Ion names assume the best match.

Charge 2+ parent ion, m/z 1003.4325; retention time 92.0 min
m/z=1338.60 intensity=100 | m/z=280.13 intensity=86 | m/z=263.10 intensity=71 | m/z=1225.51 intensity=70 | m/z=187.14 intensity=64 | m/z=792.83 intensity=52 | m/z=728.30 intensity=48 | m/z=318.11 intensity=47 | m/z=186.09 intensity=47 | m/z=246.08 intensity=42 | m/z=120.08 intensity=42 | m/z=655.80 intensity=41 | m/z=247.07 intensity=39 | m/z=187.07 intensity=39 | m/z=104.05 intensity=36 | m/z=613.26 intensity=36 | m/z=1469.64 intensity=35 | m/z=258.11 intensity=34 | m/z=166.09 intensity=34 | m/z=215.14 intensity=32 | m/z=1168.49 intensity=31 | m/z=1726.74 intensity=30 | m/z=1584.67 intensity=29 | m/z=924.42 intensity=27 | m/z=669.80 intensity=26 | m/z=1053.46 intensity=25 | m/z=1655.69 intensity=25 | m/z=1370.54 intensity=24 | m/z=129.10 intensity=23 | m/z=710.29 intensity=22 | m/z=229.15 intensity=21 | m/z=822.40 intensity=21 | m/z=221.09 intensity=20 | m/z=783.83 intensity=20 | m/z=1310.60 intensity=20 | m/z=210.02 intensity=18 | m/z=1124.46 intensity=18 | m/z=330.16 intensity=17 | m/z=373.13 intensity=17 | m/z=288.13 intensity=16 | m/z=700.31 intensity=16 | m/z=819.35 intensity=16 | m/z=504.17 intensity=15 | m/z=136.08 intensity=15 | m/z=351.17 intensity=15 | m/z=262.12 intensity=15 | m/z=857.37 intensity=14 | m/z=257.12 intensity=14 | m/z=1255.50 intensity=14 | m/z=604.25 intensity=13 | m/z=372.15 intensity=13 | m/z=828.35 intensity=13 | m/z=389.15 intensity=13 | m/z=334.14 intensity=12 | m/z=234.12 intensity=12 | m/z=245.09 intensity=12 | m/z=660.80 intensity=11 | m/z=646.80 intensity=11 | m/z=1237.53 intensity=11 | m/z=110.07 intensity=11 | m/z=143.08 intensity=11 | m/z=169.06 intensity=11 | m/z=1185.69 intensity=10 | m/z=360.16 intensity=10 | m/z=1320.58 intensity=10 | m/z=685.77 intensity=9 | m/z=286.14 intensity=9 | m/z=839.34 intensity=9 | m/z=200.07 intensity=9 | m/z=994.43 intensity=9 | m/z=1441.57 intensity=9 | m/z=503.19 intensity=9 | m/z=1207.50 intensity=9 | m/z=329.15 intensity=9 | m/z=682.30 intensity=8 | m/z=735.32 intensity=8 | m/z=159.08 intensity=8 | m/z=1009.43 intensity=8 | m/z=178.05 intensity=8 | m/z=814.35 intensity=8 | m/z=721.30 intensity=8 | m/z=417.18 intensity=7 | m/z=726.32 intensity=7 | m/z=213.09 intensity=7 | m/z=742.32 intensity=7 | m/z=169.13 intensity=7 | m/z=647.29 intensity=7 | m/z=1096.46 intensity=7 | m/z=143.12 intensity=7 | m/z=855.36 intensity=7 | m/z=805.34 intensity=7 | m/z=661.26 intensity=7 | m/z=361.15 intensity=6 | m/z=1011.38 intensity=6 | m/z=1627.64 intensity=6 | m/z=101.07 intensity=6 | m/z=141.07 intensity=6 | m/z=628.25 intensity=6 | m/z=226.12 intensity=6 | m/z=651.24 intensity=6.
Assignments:
  104.05 imm(M)
  110.07 imm(H)
  120.08 imm(F)
  143.08 internal AA
  159.08 internal DA-28
  166.09 y1
  186.09 internal AN
  187.07 internal DA
  187.14 a2
  215.14 b2
  247.07 internal MD
  257.12 internal AAN
  258.11 internal DAA
  262.12 y2-18
  263.10 y2-17
  280.13 y2
  286.14 internal DGI
  318.11 internal MDA
  330.16 b3
  334.14 y3-17
  351.17 y3
  360.16 internal IMD
  372.15 internal DAAN
  389.15 internal LDC[Carbamidomethyl]
  417.18 internal DGIM
  604.25 b11-18^2+
  613.26 b11^2+
  651.24 y6-17
  660.80 b12-18^2+
  669.80 b12^2+
  700.31 a6
  710.29 b6-18
  726.32 b13-18^2+
  728.30 b6
  735.32 b13^2+
  783.83 b14-18^2+
  792.83 b14^2+
  819.35 b15-18^2+
  828.35 b15^2+
  924.42 b8
  994.43 parent-18^2+
  1053.46 b9
  1168.49 b10
  1207.50 b11-18
  1225.51 b11
  1310.60 a12
  1320.58 b12-18
  1338.60 b12
  1469.64 b13
  1584.67 b14
  1655.69 b15
  1726.74 b16
Possible sequences:
  TLDC[Carbamidomethyl]THPVEDGIMDAANF (99%)
PTMs: carbamidomethylation on C4
Elemental formula: C84H128N22O31S2
Calculated monoisotopic mass: 2004.8557 Da
Precursor mass error: -2.6 ppm
Intensity explained: 71%
Backbone bonds with an ion: 13 of 17
Source protein: Large ribosomal subunit protein eL22 (RPL22, P35268)
Location: 22-39
Order not fixed by the main ion series: T1-L2, C4-H6, P7-V8

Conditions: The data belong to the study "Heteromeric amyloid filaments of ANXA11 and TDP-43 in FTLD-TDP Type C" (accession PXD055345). Species of origin: Homo sapiens. Sample conditions: material: prefrontal cortex, sarkosyl-insoluble filament extract; clinical group: FTLD-TDP type C; extract: sarkosyl-insoluble, chymotrypsin digest; fraction: 2. The proteins underwent chymotrypsin digestion. MS2 spectra: HCD, acquired on Q Exactive Plus.